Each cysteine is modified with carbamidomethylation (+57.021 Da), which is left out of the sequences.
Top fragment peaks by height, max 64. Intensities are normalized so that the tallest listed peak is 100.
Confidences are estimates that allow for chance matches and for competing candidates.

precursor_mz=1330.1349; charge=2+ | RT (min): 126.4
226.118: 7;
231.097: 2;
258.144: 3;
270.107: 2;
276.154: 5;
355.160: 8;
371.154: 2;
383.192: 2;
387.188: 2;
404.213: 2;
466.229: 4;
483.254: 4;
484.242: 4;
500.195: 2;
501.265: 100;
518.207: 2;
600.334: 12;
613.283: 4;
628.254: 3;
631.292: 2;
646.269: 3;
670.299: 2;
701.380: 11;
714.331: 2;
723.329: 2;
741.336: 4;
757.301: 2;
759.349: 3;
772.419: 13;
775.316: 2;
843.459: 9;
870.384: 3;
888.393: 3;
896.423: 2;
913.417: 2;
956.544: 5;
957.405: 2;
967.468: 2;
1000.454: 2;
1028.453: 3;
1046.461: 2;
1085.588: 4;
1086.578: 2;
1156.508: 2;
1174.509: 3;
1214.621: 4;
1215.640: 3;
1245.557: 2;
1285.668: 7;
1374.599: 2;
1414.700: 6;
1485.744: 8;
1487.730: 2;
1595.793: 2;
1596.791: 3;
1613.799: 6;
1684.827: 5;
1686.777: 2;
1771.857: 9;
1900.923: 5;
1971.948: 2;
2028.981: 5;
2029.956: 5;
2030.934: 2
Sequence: IGTETEGAESAQAEAEELAATVPQEK (confident, 99%)
PTMs: none
Chemical formula: C110H179N29O47
Bonds covered: 19 of 25
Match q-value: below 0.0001
Residues the ladder does not order: I1-E6, E25-K26
Explained peaks: 276.154 is y2, 404.213 is y3, 501.265 is y4, 600.334 is y5, 701.380 is y6, 772.419 is y7, 843.459 is y8, 956.544 is y9, 1085.588 is y10, 1214.621 is y11, 1285.668 is y12, 1414.700 is y13, 1485.744 is y14, 1613.799 is y15, 1684.827 is y16, 1771.857 is y17, 1900.923 is y18, 1971.948 is y19, 2028.981 is y20, 631.292 is b6, 759.349 is b8, 888.393 is b9, 1046.461 is b11, 1174.509 is b12, 1245.557 is b13, 1374.599 is b14, 258.144 is y2-H2O, 387.188 is y3-NH3, 483.254 is y4-H2O, 1595.793 is y15-H2O, 1596.791 is y15-NH3, 383.192 is b4-H2O, 484.242 is b5-H2O, 613.283 is b6-H2O, 670.299 is b7-H2O, 741.336 is b8-H2O, 870.384 is b9-H2O, 957.405 is b10-H2O, 1028.453 is b11-H2O, 1156.508 is b12-H2O, 226.118 is PQ internal, 231.097 is TE internal, 355.160 is PQE internal

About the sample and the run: Species in the dataset: Macaca mulatta and Rattus norvegicus. Sample details: material: dorsolateral prefrontal cortex; time: 28.6 years of age; age group: aged; extract: heat-stable fraction, total lysate (unenriched). Enzymatic digestion was performed using trypsin. MS/MS acquired on Q Exactive.